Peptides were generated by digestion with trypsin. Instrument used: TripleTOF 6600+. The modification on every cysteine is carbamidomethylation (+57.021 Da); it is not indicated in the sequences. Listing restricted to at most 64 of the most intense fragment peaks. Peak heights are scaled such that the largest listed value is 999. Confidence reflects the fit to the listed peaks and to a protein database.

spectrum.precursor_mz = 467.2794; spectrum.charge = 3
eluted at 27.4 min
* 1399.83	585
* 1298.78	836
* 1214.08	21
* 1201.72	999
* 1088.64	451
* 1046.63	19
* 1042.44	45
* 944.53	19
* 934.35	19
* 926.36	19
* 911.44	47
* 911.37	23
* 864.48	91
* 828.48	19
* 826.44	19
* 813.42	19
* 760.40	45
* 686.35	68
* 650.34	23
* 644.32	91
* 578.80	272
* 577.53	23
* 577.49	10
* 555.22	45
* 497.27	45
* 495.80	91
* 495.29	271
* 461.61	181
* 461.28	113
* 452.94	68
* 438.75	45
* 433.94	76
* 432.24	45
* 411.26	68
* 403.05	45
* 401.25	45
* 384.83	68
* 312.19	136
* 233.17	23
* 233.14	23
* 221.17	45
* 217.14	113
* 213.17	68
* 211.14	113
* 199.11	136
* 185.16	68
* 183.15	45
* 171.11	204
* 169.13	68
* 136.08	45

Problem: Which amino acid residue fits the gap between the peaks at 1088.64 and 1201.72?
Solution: Subtraction gives 113.08, which matches the residue mass of leucine or isoleucine (L/I) (113.08).

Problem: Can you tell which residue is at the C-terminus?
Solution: Arginine, R.

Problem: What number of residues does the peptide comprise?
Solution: It has 11 residues.

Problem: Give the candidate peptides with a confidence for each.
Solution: TPLVLVYWRPR
ID confidence: 98%

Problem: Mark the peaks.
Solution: 438.75 is y6++, 495.29 is y7++, 1088.64 is y8, 1201.72 is y9, 401.25 is y9+++, 1298.78 is y10, 199.11 is b2, 312.19 is b3, 411.26 is b4, 760.40 is y5-NH3, 171.11 is a2, 461.28 is parent-H2O+++, 461.61 is parent-NH3+++, 1399.83 is parent